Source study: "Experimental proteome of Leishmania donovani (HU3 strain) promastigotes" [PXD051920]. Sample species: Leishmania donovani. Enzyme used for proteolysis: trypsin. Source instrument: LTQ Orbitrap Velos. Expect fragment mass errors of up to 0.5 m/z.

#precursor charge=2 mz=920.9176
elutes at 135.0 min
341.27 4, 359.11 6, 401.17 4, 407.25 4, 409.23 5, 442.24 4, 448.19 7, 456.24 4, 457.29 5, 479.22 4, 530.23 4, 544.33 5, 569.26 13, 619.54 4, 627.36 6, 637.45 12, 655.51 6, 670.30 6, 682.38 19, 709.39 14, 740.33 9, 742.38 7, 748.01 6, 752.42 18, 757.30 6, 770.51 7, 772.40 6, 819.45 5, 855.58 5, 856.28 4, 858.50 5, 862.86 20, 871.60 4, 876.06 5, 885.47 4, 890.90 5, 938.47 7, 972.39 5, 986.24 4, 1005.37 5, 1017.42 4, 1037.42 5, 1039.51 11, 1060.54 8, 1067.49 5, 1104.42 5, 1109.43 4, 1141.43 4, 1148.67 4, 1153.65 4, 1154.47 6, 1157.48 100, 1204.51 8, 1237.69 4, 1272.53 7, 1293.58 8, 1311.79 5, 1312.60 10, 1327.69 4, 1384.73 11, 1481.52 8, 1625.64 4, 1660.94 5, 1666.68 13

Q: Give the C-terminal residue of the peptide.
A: Lysine, K.

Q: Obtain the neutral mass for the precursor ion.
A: Neutral mass: 1839.821 Da; formula: (m/z − 1.00728) × 2.

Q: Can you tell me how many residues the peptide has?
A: Residues: 16.

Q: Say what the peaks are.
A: 637.45 y5+, 752.42 y6+ +D, 938.47 y7+ +W, 1039.51 y8+ +T, 1153.65 y9+ +N, 1311.79 y11+ +GT, 359.11 b3+ +TPC(+57.02), 530.23 b5+ +GN, 1204.51 b11+, 1237.69 y10-NH3+, 1293.58 y11-H2O+, 1625.64 y14-NH3+, 341.27 b3-H2O+, 569.26 b6-H2O+, 670.30 b7-H2O+, 885.47 b9-H2O+, 1666.68 a15+

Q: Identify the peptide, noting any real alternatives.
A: TPC(+57.02)GNGTNTWDTFELK
Posterior probability: 99%

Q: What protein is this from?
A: Small ribosomal subunit protein uS10 (CGC21_22040, A0A504Y2G2), residues 1040 to 1055; number of other genes with the same peptide: 1.

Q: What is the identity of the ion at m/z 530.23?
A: mz=530.23; ion=b5+; description=the first 5 residues (TPCGN), charge 1+

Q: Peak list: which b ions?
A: b3, b5 and b11.

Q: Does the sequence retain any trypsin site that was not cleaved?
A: None.